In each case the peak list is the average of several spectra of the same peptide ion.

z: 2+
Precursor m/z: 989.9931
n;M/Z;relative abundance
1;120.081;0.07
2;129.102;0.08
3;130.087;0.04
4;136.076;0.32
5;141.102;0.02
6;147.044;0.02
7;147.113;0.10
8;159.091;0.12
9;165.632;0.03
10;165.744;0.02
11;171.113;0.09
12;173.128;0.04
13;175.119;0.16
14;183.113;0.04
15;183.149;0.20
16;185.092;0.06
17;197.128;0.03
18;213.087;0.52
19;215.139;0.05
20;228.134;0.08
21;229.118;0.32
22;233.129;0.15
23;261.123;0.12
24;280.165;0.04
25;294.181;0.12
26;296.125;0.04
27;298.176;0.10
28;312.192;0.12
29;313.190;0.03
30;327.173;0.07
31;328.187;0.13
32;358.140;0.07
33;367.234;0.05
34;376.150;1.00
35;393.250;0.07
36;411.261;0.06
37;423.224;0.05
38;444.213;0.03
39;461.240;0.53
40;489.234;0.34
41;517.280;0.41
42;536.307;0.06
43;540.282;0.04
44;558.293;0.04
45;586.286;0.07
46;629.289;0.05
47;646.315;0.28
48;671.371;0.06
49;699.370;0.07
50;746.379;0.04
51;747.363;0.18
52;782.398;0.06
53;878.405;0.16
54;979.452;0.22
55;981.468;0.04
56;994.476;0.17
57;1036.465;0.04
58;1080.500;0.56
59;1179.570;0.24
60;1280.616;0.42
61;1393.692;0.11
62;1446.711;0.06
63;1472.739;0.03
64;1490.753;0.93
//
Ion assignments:
175.119: y1 +R
646.315: y6
747.363: y7 +T
878.405: y8 +M
979.452: y9 +T
1080.500: y10 +T
1179.570: y11 +V
1280.616: y12 +T
1393.692: y13 +I
1490.753: y14 +P
261.123: b2 +YP
376.150: b3 +D
489.234: b4 +L
586.286: b5 +P
699.370: b6 +I
629.289: y6-NH3
1472.739: y14-H2O
358.140: b3-H2O
233.129: a2
461.240: a4
558.293: a5
671.371: a6
185.092: internal PD-CO
197.128: internal IT-H2O
213.087: internal PD
215.139: internal IT
229.118: internal DL
294.181: internal PIT-H2O
312.192: internal PIT
411.261: internal PITV
423.224: internal PDLP
536.307: internal PDLPI
136.076: immonium Y
313.190: internal PIT 13C
Top candidate: YPDLPITVTTMTPTGSER - 0.99
Modified residues: none; Elemental formula: C86H139N21O30S; Intensity explained: 76%; Bonds covered: 12 of 17; Organism: Escherichia coli; Residues the ladder does not order: Y1-P2, P13-E17

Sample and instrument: The sample derives from Escherichia coli. Fragmentation mode: HCD.